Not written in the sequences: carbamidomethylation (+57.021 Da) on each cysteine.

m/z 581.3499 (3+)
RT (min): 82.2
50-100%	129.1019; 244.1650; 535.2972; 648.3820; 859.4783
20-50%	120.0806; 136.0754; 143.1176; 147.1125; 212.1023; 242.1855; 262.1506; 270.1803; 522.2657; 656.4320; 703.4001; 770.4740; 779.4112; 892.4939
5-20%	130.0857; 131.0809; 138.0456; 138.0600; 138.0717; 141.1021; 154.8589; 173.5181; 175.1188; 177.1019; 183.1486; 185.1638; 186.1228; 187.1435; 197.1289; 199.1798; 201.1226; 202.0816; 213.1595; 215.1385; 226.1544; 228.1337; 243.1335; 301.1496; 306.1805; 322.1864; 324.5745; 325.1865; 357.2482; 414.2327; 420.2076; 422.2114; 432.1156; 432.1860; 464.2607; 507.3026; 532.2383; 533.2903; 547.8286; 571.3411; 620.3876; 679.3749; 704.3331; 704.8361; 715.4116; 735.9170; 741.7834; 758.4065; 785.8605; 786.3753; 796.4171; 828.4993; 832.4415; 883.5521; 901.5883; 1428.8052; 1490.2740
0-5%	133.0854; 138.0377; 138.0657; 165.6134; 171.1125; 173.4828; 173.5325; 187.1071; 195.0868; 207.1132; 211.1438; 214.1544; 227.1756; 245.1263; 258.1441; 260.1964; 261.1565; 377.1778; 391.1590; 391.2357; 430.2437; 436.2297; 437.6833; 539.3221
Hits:
* IAHGGVIPNINSVLLPK	99%
Molecular formula: C80H136N22O21
Calculated monoisotopic mass: 1741.0250 Da
Precursor error: +1.6 ppm
Share of listed intensity explained: 45%
Bonds covered: 10 of 16
Neutral mass: 1741.028 Da
Specificity: one end was not made by the enzyme
What each peak is: y1-H2O 129.1019 | y1-NH3 130.0857 | y1 147.1125 | y2-H2O 226.1544 | y2 244.1650 | int GVI 270.1803 | int NSV 301.1496 | b3 322.1864 | int IPN 325.1865 | y3 357.2482 | int INSV 414.2327 | b9^2+ 430.2437 | b5 436.2297 | a6 507.3026 | b6 535.2972 | y10-NH3^2+ 539.3221 | y10^2+ 547.8286 | a7 620.3876 | b7 648.3820 | y6 656.4320 | y7 770.4740 | b9 859.4783 | y8 883.5521

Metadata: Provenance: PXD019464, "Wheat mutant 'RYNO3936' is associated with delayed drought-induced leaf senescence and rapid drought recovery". Source organism: Triticum aestivum. Experimental condition: material: leaf. Enzyme: trypsin. Instrument: Orbitrap Fusion.